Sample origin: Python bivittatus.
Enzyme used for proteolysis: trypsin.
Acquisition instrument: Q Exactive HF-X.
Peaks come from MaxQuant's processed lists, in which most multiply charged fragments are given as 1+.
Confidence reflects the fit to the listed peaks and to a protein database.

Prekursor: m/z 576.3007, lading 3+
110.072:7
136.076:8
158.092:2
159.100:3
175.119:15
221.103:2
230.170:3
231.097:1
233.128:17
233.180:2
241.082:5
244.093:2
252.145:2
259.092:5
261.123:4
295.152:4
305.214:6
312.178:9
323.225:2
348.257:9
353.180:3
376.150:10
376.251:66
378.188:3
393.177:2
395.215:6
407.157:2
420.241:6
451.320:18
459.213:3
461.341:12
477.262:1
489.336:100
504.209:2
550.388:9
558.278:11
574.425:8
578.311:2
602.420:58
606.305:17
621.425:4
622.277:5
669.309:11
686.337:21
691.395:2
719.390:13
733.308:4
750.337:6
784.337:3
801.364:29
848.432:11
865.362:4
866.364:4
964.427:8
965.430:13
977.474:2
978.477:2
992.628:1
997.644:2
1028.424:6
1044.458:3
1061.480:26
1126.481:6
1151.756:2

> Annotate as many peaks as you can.
immonium H 110.072
immonium Y 136.076
y1-NH3 158.092
y1 175.119
int. PY-CO 233.128
int. DQ 244.093
int. PY 261.123
y2-NH3 295.152
intact tag 305.214
y2 312.178
a1 348.257
int. PYD 376.150
b1 376.251
y3-CH4SO 395.215
int. YDQ 407.157
y3 459.213
a2 461.341
b2 489.336
int. PYDQ 504.209
y4-CH4SO 558.278
a3 574.425
b3 602.420
y4 622.277
y5-CH4SO 686.337
y5-NH3 733.308
y5 750.337
y6-CH4SO 801.364
y6 865.362
y7-CH4SO 964.427
y7 1028.424
y8-CH4SO 1061.480

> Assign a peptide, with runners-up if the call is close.
(tmtpro)-ALLPYDQYM(ox)HR (0.99)

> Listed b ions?
b1, b2 and b3.

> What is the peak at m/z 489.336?
The annotation at m/z 489.336 is b2, which stands for the first 2 residues (AL), charge 1+.

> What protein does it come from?
Glucose-6-phosphate isomerase (GPI, A0A9F2WK37), residues 310 to 320.